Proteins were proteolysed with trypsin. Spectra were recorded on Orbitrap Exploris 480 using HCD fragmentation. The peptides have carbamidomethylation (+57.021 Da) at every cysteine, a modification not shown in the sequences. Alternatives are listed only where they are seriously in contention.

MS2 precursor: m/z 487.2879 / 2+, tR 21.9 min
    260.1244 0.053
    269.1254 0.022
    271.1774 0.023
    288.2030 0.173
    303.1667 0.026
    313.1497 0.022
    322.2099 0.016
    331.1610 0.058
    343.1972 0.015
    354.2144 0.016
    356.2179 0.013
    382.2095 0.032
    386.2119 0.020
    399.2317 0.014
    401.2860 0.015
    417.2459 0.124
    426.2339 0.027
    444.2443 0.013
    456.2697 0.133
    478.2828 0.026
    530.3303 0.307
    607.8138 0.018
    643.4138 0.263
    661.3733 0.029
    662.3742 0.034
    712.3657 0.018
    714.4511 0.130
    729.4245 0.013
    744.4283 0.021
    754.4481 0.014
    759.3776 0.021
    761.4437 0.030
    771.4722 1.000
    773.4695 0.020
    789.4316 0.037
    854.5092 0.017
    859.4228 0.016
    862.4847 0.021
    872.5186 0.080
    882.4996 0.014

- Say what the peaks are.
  {"260.1244": "b3+", "271.1774": "y2-NH3+", "288.2030": "y2+", "303.1667": "a4+", "313.1497": "b4-H2O+", "322.2099": "y5++", "331.1610": "b4+", "343.1972": "int TGAL", "356.2179": "int LLE", "399.2317": "y3-H2O+", "417.2459": "y3+", "426.2339": "b5-H2O+", "444.2443": "b5+", "478.2828": "precursor-H2O++", "530.3303": "y4+", "643.4138": "y5+", "714.4511": "y6+", "754.4481": "y7-NH3+", "771.4722": "y7+", "854.5092": "y8-H2O+", "872.5186": "y8+"}

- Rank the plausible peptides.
  TTGALLELR (prob. 99%)

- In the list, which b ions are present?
  b3, b4 and b5.

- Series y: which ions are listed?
  y2, y3, y4, y5, y6, y7 and y8.

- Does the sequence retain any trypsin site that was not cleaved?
  No, none.